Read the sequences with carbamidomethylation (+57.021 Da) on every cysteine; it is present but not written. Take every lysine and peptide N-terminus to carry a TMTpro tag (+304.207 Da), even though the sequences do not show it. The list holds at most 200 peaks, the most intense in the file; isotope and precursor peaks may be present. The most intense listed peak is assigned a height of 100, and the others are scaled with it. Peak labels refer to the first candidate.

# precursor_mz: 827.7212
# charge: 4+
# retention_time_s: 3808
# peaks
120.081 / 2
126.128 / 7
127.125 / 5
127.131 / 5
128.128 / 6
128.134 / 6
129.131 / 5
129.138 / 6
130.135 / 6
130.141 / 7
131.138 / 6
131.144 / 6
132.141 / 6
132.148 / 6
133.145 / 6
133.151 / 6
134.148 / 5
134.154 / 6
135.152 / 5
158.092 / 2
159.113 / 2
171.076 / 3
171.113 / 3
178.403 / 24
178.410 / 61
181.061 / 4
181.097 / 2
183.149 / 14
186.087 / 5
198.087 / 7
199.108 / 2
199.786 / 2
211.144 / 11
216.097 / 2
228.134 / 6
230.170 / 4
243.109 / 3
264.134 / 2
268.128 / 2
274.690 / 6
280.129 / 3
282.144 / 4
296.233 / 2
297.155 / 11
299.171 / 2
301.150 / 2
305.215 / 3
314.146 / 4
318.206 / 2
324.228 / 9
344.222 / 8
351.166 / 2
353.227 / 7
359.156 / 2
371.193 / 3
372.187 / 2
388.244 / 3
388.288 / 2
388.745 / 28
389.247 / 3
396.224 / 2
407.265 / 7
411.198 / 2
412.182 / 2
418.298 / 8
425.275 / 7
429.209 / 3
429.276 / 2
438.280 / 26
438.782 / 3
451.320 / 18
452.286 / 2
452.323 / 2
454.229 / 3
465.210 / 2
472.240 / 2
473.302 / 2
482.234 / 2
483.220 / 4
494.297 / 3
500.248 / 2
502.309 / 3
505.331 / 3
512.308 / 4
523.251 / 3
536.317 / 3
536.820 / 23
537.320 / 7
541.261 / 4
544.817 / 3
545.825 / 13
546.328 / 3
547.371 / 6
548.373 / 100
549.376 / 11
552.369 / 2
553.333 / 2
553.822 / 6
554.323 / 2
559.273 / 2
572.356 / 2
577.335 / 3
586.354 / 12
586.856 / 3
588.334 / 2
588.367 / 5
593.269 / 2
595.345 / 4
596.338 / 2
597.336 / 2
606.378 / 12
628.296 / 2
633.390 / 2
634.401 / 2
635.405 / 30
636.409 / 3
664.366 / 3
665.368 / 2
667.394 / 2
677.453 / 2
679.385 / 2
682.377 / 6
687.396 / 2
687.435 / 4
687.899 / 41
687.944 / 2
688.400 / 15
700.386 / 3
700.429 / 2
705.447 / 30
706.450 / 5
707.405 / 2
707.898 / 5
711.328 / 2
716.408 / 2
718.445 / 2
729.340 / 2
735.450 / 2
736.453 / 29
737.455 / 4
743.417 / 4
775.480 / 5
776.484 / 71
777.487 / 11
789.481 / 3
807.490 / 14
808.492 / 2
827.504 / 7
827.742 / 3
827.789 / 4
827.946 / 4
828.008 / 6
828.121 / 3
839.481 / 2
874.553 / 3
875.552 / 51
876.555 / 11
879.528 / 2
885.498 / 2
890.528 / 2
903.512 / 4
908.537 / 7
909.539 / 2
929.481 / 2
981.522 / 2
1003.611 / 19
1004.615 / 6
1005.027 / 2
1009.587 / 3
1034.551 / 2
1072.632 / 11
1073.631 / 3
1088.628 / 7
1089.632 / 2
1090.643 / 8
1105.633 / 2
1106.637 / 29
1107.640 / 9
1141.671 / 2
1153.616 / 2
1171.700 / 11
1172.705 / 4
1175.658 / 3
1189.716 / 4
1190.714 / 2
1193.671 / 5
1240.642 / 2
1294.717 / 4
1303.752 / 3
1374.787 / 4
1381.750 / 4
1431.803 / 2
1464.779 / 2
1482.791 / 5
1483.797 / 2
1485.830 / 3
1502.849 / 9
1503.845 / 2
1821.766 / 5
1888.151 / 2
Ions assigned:
451.320	y1
548.373	y2
274.690	y2^2
635.405	y3
318.206	y3^2
736.453	y4
807.490	y5
908.537	y6
1009.587	y7
1106.637	y8
553.822	y8^2
1193.671	y9
1294.717	y10
1381.750	y11
1482.791	y12
903.512	y15^2
418.298	b1
505.331	b2
606.378	b3
705.447	b4
776.484	b5
875.552	b6
1003.611	b7
1090.643	b8
1189.716	b9
1303.752	b10
1374.787	b11
1431.803	b12
1502.849	b13
718.445	y4-18
789.481	y5-18
890.528	y6-18
1088.628	y8-18
544.817	y8-18^2
1175.658	y9-18
588.334	y9-18^2
682.377	y11-18^2
1464.779	y12-18
588.367	b3-18
687.435	b4-18
1072.632	b8-18
1171.700	b9-18
1485.830	b13-17
677.453	a4
158.092	NA-28 internal
171.113	VA internal
181.097	PT-18 internal
183.149	PL-28 internal
186.087	NA internal
198.087	QS-18 internal
199.108	PT internal
211.144	PL internal
216.097	QS internal
228.134	VQ internal
243.109	NAG internal
297.155	AGAP internal
299.171	AVQ internal
301.150	SVN internal
314.146	NAGA internal
324.228	PLI internal
371.193	PTTA internal
372.187	SVNA internal
425.275	PLIT internal
429.209	QSVN internal
472.240	PTTAT internal
512.308	PLITS internal
559.273	PTTATS internal
305.215	intact tag
126.128	tag reporter
127.125	tag reporter
127.131	tag reporter
128.128	tag reporter
128.134	tag reporter
129.131	tag reporter
129.138	tag reporter
130.135	tag reporter
130.141	tag reporter
131.138	tag reporter
131.144	tag reporter
132.141	tag reporter
132.148	tag reporter
133.145	tag reporter
133.151	tag reporter
134.148	tag reporter
134.154	tag reporter
135.152	tag reporter
452.323	y1 iso1
549.376	y2 iso1
554.323	y8^2 iso1
636.409	y3 iso1
706.450	b4 iso1
737.455	y4 iso1
777.487	b5 iso1
808.492	y5 iso1
876.555	b6 iso1
909.539	y6 iso1
1004.615	b7 iso1
1073.631	b8-18 iso1
1089.632	y8-18 iso1
1107.640	y8 iso1
1172.705	b9-18 iso1
1190.714	b9 iso1
1483.797	y12 iso1
1503.845	b13 iso1
Best match: ISTVAVQSVNAGAPLITSTSPTTATSPK, probability 99%
Formula: C132[13C]14H249N33[15N]4O48
Precursor error: +0.8 ppm
Cleavages seen: 25 of 27
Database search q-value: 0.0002
Observed mass: 3306.856 Da
Residues whose order the peaks leave open: P14-I16

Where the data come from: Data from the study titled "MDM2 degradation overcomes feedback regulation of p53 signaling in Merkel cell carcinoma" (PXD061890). Organism of origin: Homo sapiens. The enzyme used for digestion was trypsin. Spectra from Orbitrap Fusion Lumos, fragmentation method HCD.